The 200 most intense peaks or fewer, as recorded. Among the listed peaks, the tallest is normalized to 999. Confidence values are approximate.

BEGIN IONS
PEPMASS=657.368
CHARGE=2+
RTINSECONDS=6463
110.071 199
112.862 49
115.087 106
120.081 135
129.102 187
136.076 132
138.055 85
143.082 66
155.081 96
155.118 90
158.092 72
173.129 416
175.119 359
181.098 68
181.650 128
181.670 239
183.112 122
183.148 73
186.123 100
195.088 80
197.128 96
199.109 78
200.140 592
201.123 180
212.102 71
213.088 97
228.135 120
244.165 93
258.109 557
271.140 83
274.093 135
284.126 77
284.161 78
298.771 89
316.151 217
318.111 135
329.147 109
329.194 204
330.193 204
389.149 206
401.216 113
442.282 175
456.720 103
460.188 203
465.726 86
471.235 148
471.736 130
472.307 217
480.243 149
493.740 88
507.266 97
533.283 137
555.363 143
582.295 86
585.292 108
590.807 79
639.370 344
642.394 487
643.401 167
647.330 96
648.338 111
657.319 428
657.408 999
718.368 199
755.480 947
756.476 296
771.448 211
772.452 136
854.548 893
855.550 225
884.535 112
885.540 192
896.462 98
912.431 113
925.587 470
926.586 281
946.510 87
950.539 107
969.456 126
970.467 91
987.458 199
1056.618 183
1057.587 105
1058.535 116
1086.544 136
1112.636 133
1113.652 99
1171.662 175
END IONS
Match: AADMAVLSLLGPR, probability 0.99
Modifications: none; Formula: C57H100N16O17S; Share of listed intensity explained: 36%; Organism: Mycobacterium tuberculosis; Order not fixed by the main ion series: G11-P12
Ions assigned: a(2) 115.09; b(2) 143.08; y(1)-17 158.09; y(1) 175.12; b(3) 258.11; internal ADM 318.11; y(3) 329.19; b(4) 389.15; y(4) 442.28; b(5) 460.19; y(5) 555.36; y(6) 642.39; y(6) 13C 643.40; y(7) 755.48; y(8) 854.55; y(8) 13C 855.55; y(9) 925.59; y(9) 13C 926.59; y(10) 1056.62; y(11) 1171.66

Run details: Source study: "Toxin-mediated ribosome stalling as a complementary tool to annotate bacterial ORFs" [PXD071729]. Species sampled: Mycobacterium tuberculosis H37Rv. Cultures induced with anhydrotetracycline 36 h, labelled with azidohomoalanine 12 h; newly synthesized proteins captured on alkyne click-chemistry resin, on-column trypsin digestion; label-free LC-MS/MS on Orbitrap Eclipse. The enzyme used for digestion was trypsin. The experiment used Orbitrap Eclipse as its mass spectrometer.